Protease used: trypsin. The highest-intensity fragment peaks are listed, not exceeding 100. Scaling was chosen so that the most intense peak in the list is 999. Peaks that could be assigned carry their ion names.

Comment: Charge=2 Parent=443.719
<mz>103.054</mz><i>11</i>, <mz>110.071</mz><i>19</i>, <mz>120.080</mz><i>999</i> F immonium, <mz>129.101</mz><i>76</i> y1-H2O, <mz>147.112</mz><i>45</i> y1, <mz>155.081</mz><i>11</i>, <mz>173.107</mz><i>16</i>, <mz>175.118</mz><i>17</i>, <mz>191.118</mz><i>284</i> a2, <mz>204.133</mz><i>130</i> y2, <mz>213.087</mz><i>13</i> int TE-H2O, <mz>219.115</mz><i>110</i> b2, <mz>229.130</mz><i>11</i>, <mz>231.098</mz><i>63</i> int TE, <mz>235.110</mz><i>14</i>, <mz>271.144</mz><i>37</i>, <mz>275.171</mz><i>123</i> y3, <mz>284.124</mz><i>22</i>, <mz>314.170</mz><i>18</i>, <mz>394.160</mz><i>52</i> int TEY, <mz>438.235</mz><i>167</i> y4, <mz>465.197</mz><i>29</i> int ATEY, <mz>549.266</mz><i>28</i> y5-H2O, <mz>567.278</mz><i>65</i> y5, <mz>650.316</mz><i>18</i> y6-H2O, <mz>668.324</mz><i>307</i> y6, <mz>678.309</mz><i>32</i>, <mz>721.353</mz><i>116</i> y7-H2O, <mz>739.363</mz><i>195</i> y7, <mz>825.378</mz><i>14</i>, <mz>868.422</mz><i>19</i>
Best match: FATEYAGK - 99%
Chemical formula: C41H59N9O13
Calculated mass: 885.4232 Da
Explained intensity: 92%
Bonds covered: 7 of 7
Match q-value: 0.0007
Order not shown by the fragments: none